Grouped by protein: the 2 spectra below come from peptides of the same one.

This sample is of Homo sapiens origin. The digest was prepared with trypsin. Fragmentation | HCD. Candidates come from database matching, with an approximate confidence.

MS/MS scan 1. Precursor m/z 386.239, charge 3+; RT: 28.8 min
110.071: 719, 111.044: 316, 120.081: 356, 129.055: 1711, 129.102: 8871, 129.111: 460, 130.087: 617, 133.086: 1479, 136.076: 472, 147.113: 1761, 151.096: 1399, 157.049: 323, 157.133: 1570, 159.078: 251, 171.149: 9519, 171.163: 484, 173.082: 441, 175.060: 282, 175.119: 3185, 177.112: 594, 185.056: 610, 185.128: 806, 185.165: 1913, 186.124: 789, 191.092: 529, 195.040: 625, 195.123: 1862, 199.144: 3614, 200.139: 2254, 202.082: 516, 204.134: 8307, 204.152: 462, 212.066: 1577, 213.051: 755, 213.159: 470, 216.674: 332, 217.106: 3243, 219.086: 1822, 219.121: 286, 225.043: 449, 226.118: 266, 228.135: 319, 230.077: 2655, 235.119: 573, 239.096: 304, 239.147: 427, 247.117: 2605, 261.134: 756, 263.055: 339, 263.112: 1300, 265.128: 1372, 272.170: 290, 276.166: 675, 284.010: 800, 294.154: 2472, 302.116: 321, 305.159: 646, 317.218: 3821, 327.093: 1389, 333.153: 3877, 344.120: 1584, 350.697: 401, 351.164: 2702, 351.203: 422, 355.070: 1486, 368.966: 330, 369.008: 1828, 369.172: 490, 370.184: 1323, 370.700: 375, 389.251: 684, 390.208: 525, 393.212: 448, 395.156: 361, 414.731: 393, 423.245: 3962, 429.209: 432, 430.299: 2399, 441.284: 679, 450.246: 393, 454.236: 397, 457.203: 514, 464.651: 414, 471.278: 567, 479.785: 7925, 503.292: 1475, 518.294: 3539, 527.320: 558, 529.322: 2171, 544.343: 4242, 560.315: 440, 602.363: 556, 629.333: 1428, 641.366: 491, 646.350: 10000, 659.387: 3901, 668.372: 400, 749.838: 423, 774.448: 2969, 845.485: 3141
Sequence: VVLAKQEITR [very strong]
Peak assignments: 175.119 y1 +R | 276.166 y2 +T | 389.251 y3 +I | 518.294 y4 +E | 646.350 y5 +Q | 774.448 y6 +K | 845.485 y7 +A | 423.245 y7²⁺ | 479.785 y8²⁺ +L | 529.322 y9²⁺ +V | 199.144 b2 +VV | 186.124 y3-H2O²⁺ | 414.731 y7-NH3²⁺ | 471.278 y8-NH3²⁺ | 171.149 a2 | 441.284 LAKQ internal

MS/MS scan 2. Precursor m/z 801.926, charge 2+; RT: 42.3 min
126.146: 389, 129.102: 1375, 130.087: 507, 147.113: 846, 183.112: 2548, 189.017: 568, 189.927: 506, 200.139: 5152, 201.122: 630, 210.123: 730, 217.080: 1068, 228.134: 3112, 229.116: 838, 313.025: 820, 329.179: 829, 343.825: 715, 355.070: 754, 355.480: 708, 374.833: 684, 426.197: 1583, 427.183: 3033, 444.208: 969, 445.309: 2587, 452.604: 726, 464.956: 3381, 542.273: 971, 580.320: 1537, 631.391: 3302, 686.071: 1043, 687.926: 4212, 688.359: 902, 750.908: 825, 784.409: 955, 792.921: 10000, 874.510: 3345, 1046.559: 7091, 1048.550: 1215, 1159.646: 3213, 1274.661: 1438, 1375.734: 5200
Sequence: QVTDLGDSGVWGLKK [very strong]
Peak assignments: 147.113 y1 +K | 445.309 y4 +GLK | 631.391 y5 +W | 874.510 y8 +SGV | 1046.559 y10 +GD | 1159.646 y11 +L | 580.320 y11²⁺ | 1274.661 y12 +D | 1375.734 y13 +T | 688.359 y13²⁺ | 228.134 b2 +QV | 329.179 b3 +T | 444.208 b4 +D | 129.102 y1-H2O | 130.087 y1-NH3 | 210.123 b2-H2O | 426.197 b4-H2O | 427.183 b4-NH3 | 200.139 a2 | 792.921 parent-H2O²⁺ | 183.112 VT-H2O internal | 201.122 VT internal | 217.080 TD internal | 229.116 DL internal

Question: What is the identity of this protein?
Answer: E3 ubiquitin-protein ligase TRIM23 (TRIM23, P36406).

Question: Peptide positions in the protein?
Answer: QVTDLGDSGVWGLKK (77-91), VVLAKQEITR (353-362).

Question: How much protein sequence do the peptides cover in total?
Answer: Coverage = 25/574 residues = 4%.